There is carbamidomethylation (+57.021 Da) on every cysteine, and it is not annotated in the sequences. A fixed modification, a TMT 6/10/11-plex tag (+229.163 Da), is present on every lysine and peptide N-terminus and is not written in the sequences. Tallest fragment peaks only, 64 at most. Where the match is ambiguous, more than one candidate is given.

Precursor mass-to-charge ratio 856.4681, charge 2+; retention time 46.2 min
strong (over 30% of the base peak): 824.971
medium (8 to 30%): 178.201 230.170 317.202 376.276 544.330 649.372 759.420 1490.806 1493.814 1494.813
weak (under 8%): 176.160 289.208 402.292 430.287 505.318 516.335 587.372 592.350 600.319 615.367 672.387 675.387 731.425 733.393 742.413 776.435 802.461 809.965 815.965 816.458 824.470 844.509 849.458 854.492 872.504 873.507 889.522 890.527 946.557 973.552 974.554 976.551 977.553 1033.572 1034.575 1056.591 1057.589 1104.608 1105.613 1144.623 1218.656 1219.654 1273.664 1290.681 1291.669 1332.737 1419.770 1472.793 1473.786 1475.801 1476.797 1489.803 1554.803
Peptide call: SLNAGSLTM[Oxidation]SEK
Chance of being right: 99%
Other possibilities: none found
Mods: oxidation on M9 | Formula: C66[13C]8H128N16[15N]2O25S | Error: -0.7 ppm | Bonds covered: 11 of 11 | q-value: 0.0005 | From protein: UTP--glucose-1-phosphate uridylyltransferase (Ugp2, Q91ZJ5) | Location: 410-421 | Order not shown by the fragments: none
Annotation:
y1 +K: 376.276
y2 +E: 505.318
y3 +S: 592.350
b1 +S: 317.202
b2 +L: 430.287
b3 +N: 544.330
b4 +A: 615.367
b5 +G: 672.387
b6 +S: 759.420
b7 +L: 872.504
b8 +T: 973.552
y4-64: 675.387
y5-64: 776.435
y6-64: 889.522
y7-64: 976.551
y8-64: 1033.572
y9-64: 1104.608
y10-64: 1218.656
b7-18: 854.492
b9-64: 1056.591
a1: 289.208
a2: 402.292
a3: 516.335
a4: 587.372
a6: 731.425
a7: 844.509
p-64^2: 824.470
tag ion: 230.170
b7 isotope: 873.507
b8 isotope: 974.554
b9-64 isotope: 1057.589

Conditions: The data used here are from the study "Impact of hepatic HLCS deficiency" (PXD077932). Sample organism: Mus musculus. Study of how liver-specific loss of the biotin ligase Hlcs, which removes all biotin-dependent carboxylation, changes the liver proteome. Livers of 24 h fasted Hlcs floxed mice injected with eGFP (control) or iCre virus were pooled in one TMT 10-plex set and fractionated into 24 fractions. Experimental condition: run type: fraction series; material: liver; genotype: Hlcs floxed; time: 24 h fasted; tmt mix: eGFP-injected control and iCre-injected Hlcs liver knockout; fraction: 4. The enzyme used for digestion was trypsin. Spectra were recorded on Orbitrap Fusion Lumos using HCD fragmentation.